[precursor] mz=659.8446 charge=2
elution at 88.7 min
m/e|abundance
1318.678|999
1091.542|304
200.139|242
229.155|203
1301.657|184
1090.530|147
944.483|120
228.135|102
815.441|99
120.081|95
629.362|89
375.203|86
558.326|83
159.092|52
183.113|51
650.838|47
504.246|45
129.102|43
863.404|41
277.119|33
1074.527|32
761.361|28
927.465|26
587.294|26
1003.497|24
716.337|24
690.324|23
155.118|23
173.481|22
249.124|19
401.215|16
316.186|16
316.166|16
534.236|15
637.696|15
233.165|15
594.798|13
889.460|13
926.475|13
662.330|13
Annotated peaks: 229.16 = y2, 316.19 = y3, 558.33 = y5, 629.36 = y6, 815.44 = y7, 944.48 = y8, 1091.54 = y9, 228.14 = b2, 375.20 = b3, 504.25 = b4, 690.32 = b5, 761.36 = b6, 889.46 = b7, 1003.50 = b8, 1090.53 = b9, 926.48 = y8-H2O, 927.47 = y8-NH3, 1074.53 = y9-NH3, 200.14 = a2, 662.33 = a5, 650.84 = parent-H2O²⁺, 1318.68 = parent, 249.12 = int(FE-CO), 277.12 = int(FE), 401.22 = int(AKNS), 534.24 = int(FEWA), 120.08 = immonium F, 159.09 = immonium W
First choice: NLFEWAKNSPL (99%)
Mods: none | Precursor mass error: +2.2 ppm | Bonds covered: 8 of 10 | Measured neutral mass: 1317.675 Da

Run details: Organism: Homo sapiens. Sample conditions: run type: fraction series; strain: SK-N-MC expressing HLA-A*02:01; material: cells; health: Ewing sarcoma; treatment: untreated; extract: HLA class I peptides (bb7.2 immunoprecipitation); fraction: 7. Note that the peptides were measured with no protease digestion. Spectrometer: Orbitrap Fusion.